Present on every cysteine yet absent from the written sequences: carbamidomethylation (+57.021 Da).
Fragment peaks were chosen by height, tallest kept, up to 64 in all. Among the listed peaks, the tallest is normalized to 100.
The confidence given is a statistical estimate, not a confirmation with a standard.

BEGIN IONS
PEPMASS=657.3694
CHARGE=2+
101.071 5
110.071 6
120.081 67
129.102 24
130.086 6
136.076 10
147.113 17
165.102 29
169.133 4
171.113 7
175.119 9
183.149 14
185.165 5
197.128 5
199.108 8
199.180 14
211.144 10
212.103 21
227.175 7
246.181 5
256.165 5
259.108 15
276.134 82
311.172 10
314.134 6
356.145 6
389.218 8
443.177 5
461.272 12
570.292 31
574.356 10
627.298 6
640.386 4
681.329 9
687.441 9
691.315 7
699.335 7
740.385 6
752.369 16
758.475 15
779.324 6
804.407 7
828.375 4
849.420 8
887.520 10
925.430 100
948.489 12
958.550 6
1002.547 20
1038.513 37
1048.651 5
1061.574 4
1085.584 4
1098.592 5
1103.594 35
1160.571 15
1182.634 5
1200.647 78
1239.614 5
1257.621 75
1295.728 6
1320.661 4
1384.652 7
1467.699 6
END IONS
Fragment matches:
  101.071 imm(Q)
  129.102 y1-H2O+
  130.086 y1-NH3+
  147.113 y1+
  183.149 a2+
  211.144 b2+
  246.181 y2+
  314.134 int PTD
  443.177 int PTDE
  461.272 y4+
  574.356 y5+
  627.298 b6+
  687.441 y6+
  740.385 b7+
  758.475 y7+
  887.520 y8+
  1002.547 y9+
  1085.584 y10-H2O+
  1103.594 y10+
  1182.634 y11-H2O+
  1200.647 y11+
What it could be:
* LPTDEALLSQVK | 99%
Precursor mass error: +0.3 ppm
Explained intensity: 30%
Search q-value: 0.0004
Precursor neutral mass: 1312.724 Da
Stretches of unproven order: S9-Q10

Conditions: organism=Nicotiana benthamiana. Sample conditions: material: leaf nuclear fractions and isolated Cajal bodies; extract: fluorescence-activated sorted nuclei and particles, crosslink reversed; method: label-free, Orbitrap Exploris 480, top20 HCD; pooled peak list. Cleaved with trypsin. Note that fragments of known charge are reported as if singly charged.